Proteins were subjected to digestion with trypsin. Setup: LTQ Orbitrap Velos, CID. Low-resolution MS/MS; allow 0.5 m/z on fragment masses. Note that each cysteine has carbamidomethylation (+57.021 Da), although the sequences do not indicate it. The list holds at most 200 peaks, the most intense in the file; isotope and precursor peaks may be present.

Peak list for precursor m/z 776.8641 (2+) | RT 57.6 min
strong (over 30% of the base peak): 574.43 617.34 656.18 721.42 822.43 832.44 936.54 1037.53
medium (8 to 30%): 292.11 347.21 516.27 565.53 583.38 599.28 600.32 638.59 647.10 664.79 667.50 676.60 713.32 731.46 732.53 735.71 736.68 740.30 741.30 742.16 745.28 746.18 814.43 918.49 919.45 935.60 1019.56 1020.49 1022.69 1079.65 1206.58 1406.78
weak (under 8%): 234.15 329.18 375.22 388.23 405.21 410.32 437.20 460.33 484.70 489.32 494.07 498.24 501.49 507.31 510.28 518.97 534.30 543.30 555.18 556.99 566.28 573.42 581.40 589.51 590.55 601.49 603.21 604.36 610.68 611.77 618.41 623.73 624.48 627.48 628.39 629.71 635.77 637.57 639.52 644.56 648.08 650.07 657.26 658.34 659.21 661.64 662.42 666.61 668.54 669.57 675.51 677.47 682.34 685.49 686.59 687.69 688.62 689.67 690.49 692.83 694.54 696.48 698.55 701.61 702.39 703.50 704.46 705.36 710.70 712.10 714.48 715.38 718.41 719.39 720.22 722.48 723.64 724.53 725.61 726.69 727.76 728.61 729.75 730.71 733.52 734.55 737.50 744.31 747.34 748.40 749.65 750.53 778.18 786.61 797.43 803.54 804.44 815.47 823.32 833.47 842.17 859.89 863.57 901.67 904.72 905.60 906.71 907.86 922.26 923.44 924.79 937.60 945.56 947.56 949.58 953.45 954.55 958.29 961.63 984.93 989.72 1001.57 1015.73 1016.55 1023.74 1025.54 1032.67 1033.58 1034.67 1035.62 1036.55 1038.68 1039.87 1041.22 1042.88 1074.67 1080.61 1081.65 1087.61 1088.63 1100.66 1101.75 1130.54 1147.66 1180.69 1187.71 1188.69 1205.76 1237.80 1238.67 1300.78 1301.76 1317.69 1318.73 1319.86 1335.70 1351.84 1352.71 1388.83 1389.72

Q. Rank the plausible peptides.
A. [Gln->pyro-Glu]-QIYQTNTPNYEAK
Assignment confidence: confident

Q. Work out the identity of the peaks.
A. {"347.21": "y_3+", "388.23": "b_3+", "498.24": "b_4-H2O+", "510.28": "y_4+", "516.27": "b_4+", "574.43": "y_10-H2O++", "583.38": "y_10++", "599.28": "b_5-H2O+", "617.34": "b_5+", "618.41": "b_5+ M+1", "664.79": "y_11++", "713.32": "b_6-H2O+", "714.48": "b_6-H2O+ M+1", "721.42": "y_6+", "722.48": "y_6+ M+1", "731.46": "b_6+", "814.43": "b_7-H2O+", "822.43": "y_7+", "823.32": "y_7+ M+1", "832.44": "b_7+", "833.47": "b_7+ M+1", "918.49": "y_8-H2O+", "936.54": "y_8+", "937.60": "y_8+ M+1", "1019.56": "y_9-H2O+", "1025.54": "b_9-H2O+", "1037.53": "y_9+", "1038.68": "y_9+ M+1", "1206.58": "b_10+", "1335.70": "b_11+", "1406.78": "b_12+"}